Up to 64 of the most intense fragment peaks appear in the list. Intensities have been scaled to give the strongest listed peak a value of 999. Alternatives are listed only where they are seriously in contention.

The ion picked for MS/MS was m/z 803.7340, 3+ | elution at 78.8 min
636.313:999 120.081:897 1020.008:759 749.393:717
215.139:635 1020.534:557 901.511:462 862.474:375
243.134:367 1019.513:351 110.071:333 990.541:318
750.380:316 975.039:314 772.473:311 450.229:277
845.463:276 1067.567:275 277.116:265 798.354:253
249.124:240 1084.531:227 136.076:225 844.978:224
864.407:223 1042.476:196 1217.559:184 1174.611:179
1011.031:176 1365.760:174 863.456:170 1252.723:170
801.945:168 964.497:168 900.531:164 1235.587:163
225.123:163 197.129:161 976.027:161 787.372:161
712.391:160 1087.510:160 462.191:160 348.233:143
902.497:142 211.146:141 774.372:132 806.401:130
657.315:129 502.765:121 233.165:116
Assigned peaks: [(636.31, "y_5"), (1020.01, "y_18^2 iso1"), (749.39, "y_6"), (215.14, "a_2"), (862.47, "y_7"), (243.13, "b_2"), (1019.51, "y_18^2"), (110.07, "imm H"), (990.54, "y_8"), (450.23, "y_4"), (845.46, "y_7-NH3"), (1217.56, "b_11-H2O"), (1174.61, "y_10"), (1235.59, "b_11"), (225.12, "b_2-H2O"), (774.37, "b_14^2"), (806.40, "y_14^2")]
Assignment: ELEPLLCHADNPSQLIWTSSR
ID confidence: 0.90
Lower-ranked matches: none found
PTMs: none; Elemental formula: C105H165N29O34S; Calculated monoisotopic mass: 2408.1794 Da; Error: +0.3 ppm; Organism: Mus musculus; Precursor neutral mass: 2408.180 Da

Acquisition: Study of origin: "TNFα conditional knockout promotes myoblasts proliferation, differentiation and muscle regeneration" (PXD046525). Sample origin: Mus musculus. Protease: trypsin. The mass spectrometer used was Orbitrap Exploris 480, with HCD as the fragmentation method.